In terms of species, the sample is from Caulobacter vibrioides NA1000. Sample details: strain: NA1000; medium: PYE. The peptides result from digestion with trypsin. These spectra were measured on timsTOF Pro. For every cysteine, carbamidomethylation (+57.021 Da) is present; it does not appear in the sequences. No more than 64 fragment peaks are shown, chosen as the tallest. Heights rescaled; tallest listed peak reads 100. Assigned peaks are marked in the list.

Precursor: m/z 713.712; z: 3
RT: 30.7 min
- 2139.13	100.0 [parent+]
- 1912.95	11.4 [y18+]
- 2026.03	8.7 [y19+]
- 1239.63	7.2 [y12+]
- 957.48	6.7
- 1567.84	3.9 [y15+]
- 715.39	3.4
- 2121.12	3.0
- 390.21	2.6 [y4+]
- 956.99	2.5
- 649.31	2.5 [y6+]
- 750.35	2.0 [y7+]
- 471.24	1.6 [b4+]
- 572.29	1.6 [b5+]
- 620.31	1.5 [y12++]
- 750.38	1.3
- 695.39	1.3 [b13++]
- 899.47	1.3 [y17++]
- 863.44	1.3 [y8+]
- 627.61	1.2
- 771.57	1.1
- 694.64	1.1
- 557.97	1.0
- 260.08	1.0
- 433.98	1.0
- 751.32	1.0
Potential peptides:
- ILDETSLKPAAHLTCVGASR, 99%
PTMs: only the fixed ones
Molecular formula: C91H155N27O30S
Theoretical neutral mass: 2138.1154 Da
From protein: Methylenetetrahydrofolate reductase (CCNA_02224, A0A0H3C9A8)
Residues: 77-96
Organism: Caulobacter vibrioides
Observed mass: 2138.114 Da